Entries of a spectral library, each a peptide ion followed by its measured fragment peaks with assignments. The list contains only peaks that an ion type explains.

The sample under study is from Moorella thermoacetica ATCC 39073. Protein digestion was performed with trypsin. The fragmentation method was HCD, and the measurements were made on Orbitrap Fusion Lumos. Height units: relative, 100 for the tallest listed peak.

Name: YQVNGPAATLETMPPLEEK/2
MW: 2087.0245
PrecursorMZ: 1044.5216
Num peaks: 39
129.102 2 y1-H2O
130.086 2 y1-NH3
136.076 18 imm Y
147.112 2 y1
169.097 2 int(PA)
211.145 1 int(PL)
226.119 2 int(GPA)
228.134 2 int(QV)
240.135 3 int(PAA)
258.144 2 y2-H2O
271.140 2 int(VNG)
275.103 7 b2-NH3
276.155 3 y2
292.129 32 b2
308.196 2 int(PPL)
341.183 1 int(PAAT)
387.188 3 y3-H2O
391.198 4 b3
437.243 6 int(PPLE)
454.265 2 int(PAATL)
469.231 1 int(PLEE)
500.275 2 y4-H2O
505.240 2 b4
545.235 2 b5-NH3
566.280 5 int(PPLEE)
583.313 2 int(PAATLE)
615.335 10 y5
694.380 11 y6-H2O
712.388 100 y6
843.423 9 y7
944.479 6 y8
1073.525 8 y9
1186.603 7 y10
1287.648 12 y11
1358.674 4 y12
1526.779 7 y14
1583.802 5 y15
1697.833 5 y16
1796.914 3 y17
Conf.: 99%